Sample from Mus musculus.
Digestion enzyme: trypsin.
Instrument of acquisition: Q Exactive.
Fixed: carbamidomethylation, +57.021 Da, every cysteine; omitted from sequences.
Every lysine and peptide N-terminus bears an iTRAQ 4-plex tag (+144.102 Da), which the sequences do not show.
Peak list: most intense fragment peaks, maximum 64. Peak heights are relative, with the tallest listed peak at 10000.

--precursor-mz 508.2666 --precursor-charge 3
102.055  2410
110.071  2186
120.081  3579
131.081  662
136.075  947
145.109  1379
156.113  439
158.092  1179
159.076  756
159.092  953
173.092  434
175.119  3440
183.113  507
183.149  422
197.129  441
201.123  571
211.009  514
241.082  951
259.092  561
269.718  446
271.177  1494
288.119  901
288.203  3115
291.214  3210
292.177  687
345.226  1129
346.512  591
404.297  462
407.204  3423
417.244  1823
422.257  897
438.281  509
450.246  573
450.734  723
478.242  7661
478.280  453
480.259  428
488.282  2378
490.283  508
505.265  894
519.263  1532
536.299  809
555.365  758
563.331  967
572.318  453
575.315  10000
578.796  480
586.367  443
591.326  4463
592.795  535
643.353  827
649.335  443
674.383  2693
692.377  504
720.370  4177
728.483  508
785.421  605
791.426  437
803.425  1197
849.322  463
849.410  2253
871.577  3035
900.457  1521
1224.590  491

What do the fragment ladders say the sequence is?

Charge 3+ and m/z 508.2666 put the neutral mass of the precursor at 1521.778 Da.

The y series is read from the C-terminus and starts from water plus a proton (19.018):
y1 175.119: +156.101 = R
y2 288.203: +113.084 = L/I
y3 417.244: +129.041 = E
y4 488.282: +71.038 = A
y5 575.315: +87.033 = S
y6 674.383: +99.068 = V
y7 803.425: +129.042 = E
MH+ - last y ion: 719.36 = an unresolved gap

b ions in order from the N-terminus, measured from a proton (1.007):
b1 292.177: +291.170 = F with the terminal +144.10
b2 407.204: +115.027 = D
b3 478.242: +71.038 = A
b4 591.326: +113.084 = L/I
b5 720.370: +129.044 = E
b6 849.410: +129.040 = E

The peptide FDALEEVSAELR is the match, with a theoretical mass of 1521.780 Da. Telling L from I takes more than these masses.

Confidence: 0.99
Fragment assignments:
102.055 immonium E
120.081 immonium F
131.081 int(SA-CO)
145.109 tag ion
158.092 y1-NH3
159.076 int(SA)
175.119 y1
241.082 int(EE-H2O)
259.092 int(EE)
271.177 y2-NH3
288.119 int(SAE)
288.203 y2
292.177 b1
407.204 b2
417.244 y3
450.246 a3
478.242 b3
488.282 y4
563.331 a4
575.315 y5
591.326 b4
674.383 y6
692.377 a5
720.370 b5
785.421 y7-H2O
803.425 y7
849.410 b6